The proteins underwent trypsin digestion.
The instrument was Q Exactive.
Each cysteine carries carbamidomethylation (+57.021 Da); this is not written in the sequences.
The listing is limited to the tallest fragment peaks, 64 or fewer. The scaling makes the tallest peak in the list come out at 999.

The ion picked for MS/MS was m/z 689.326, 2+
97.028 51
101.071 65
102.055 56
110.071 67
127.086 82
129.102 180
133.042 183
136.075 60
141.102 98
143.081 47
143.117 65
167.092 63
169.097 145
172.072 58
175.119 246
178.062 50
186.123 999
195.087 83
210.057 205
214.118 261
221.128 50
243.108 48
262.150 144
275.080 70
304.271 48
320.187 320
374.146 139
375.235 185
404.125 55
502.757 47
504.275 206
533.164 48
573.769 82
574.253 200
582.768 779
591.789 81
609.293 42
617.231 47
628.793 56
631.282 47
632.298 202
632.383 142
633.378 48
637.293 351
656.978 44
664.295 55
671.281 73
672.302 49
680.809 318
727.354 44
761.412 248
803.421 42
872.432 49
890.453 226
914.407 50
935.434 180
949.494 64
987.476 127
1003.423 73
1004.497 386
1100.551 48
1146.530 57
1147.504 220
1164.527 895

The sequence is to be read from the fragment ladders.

The neutral mass is 1376.637 Da for the 2+ precursor at m/z 689.326.

y series, reading in from the C-terminus, initial value water plus a proton (19.018):
y1 175.119: +156.101 = R
y2 262.150: +87.031 = S
y3 375.235: +113.085 = L/I
y4 504.275: +129.040 = E
y6 761.412: +257.137 = a gap (could be E + K, or R + T, in either order)
y7 890.453: +129.041 = E
y8 1004.497: +114.044 = N
y9 1164.527: +160.030 = C(+57.02)
Delta (MH+ - last y): 213.12 = a gap (could be G + R, or N + V, in either order)

The b-ion series, read from the N-terminus, with a start of 1.007 (one proton):
b2 214.118: +213.111 = a gap (could be G + R, or N + V, in either order)
b3 374.146: +160.028 = C(+57.02)
b5 617.231: +243.085 = a gap (could be D + Q, or E + N, or G + W, in either order)
b ion 1003.423: +386.192 = a stretch of undetermined residues
From the final b ion to the whole peptide (MH+ minus water): 356.21 = a stretch of undetermined residues

Reading, N- to C-terminus: <213.111>CNE<257.137>ELSR (unresolved stretches are given as masses). Each L may be isoleucine.

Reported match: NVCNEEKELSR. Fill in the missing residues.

The gap of 213.111 is NV, calculated 213.111.
The gap of 257.137 is EK, calculated 257.138.
Its calculated mass is 1376.635 Da, and the precursor gives 1376.637.

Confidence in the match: 99%
Marked peaks: 102.055 -> imm. E, 133.042 -> imm. C(cam), 175.119 -> y1, 186.123 -> a2, 214.118 -> b2, 262.150 -> y2, 275.080 -> internal CN, 374.146 -> b3, 375.235 -> y3, 404.125 -> internal CNE, 502.757 -> y8²⁺, 504.275 -> y4, 533.164 -> internal CNEE, 573.769 -> y9-H2O²⁺, 574.253 -> y9-NH3²⁺, 582.768 -> y9²⁺, 617.231 -> b5, 632.298 -> y10²⁺, 680.809 -> precursor-NH3²⁺, 761.412 -> y6, 890.453 -> y7, 987.476 -> y8-NH3, 1003.423 -> b8, 1004.497 -> y8, 1146.530 -> y9-H2O, 1147.504 -> y9-NH3, 1164.527 -> y9